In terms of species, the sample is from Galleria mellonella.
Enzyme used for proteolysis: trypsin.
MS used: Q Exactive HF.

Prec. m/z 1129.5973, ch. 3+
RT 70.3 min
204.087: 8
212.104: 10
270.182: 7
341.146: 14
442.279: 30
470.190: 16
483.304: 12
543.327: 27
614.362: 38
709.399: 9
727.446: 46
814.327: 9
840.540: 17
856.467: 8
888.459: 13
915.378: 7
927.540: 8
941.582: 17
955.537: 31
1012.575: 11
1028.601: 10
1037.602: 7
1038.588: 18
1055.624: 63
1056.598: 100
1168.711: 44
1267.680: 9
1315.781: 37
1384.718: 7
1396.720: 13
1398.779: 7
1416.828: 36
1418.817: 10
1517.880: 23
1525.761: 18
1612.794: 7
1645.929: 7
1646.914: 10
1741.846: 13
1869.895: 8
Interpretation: NVIRPEFVTPNEESEQTTFINTILATGPIR
Estimated confidence: high
Other contenders: none close
Modified residues: none
Calculated monoisotopic mass: 3385.7518 Da
Bonds covered: 21 of 29
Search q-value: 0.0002
Protein: Endoribonuclease CG2145-like (LOC113518102, A0A6J1WSG1)
Taxon: Galleria mellonella
Order not fixed by the main ion series: N1-R4, P5-E6, P10-N11, G27-R30
Fragment matches:
m/z 442.279: y4
m/z 543.327: y5
m/z 614.362: y6
m/z 727.446: y7
m/z 840.540: y8
m/z 941.582: y9
m/z 1055.624: y10
m/z 1168.711: y11
m/z 1315.781: y12
m/z 1416.828: y13
m/z 1517.880: y14
m/z 1645.929: y15
m/z 483.304: b4
m/z 709.399: b6
m/z 856.467: b7
m/z 955.537: b8
m/z 1056.598: b9
m/z 1267.680: b11
m/z 1396.720: b12
m/z 1525.761: b13
m/z 1612.794: b14
m/z 1741.846: b15
m/z 1869.895: b16
m/z 1037.602: y10-18
m/z 1038.588: b9-18
m/z 927.540: a8
m/z 212.104: int. PN
m/z 341.146: int. PNE
m/z 470.190: int. PNEE